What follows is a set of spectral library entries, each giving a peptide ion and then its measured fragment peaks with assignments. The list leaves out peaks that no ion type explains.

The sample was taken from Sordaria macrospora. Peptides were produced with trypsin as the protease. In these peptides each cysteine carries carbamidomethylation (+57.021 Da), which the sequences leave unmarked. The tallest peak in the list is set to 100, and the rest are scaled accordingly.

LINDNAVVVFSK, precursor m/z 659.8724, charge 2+
129.102 5 y1-H2O
130.086 2 y1-NH3
147.113 6 y1
171.112 2 int. AV
199.180 100 a2
216.134 2 y2-H2O
227.175 23 b2
228.132 3 int. IN
230.077 6 int. ND
234.144 14 y2
285.154 5 int. NAV
301.113 2 int. DNA
341.219 3 b3
344.119 5 int. NDN
381.212 26 y3
384.223 2 int. NAVV
400.183 4 int. DNAV
415.159 12 int. NDNA
480.281 26 y4
579.350 26 y5
624.289 2 b6-NH3
678.419 19 y6
749.453 14 y7
863.501 13 y8
978.528 15 y9
1075.534 7 y10-NH3
1092.569 58 y10
1205.632 2 y11
Estimated confidence: 99%

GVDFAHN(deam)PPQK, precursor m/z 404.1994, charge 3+
84.044 7 imm. Q-NH3
84.081 10 imm. K-NH3
110.071 14 imm. H
120.081 7 imm. F
129.102 100 a2
130.086 6 y1-NH3
147.113 7 y1
157.097 15 b2
195.113 2 int. PP
209.103 2 int. AH
226.119 3 int. PQ
235.107 15 int. DF-CO
253.093 15 int. HN(deam)
258.144 9 y2-NH3
263.103 6 int. DF
323.169 2 int. PPQ
324.129 7 int. AHN(deam)
361.185 4 y6++
372.224 7 y3
396.704 3 y7++
451.265 2 y4-H2O
469.277 66 y4
471.199 9 int. DFAH
721.362 2 y6
792.397 2 y7
1054.501 10 y9
Estimated confidence: 98%

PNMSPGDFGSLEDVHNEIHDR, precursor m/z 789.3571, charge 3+
175.119 31 y1
184.108 14 a2
212.103 100 b2
246.091 7 int. NM
270.108 19 int. PGD
290.147 9 y2
343.144 26 b3
412.168 11 b4-H2O
413.152 9 b4-NH3
427.205 23 y3
430.177 24 b4
540.288 12 y4
669.326 12 y5
783.376 42 y6
920.431 68 y7
960.442 12 y17-NH3++
968.937 19 y17++
1012.458 7 y18++
1019.497 29 y8
1134.542 16 y9
1263.557 20 y10
1376.628 11 y11
1520.688 15 y13
Estimated confidence: 99%

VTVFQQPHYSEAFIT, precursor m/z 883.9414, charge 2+
173.129 26 a2
183.113 29 b2-H2O
201.124 41 b2
233.150 26 y2
235.120 13 int. PH
261.160 17 int. FI
276.134 25 int. FQ
282.181 60 b3-H2O
658.815 14 b11++
685.290 49 int. PHYSEA
694.332 19 b12++
1064.504 20 y9
1100.547 34 b9
1187.562 39 b10
1316.637 22 b11
1387.660 100 b12
1467.685 24 y12
1506.726 21 a13
1534.735 84 b13
Estimated confidence: 99%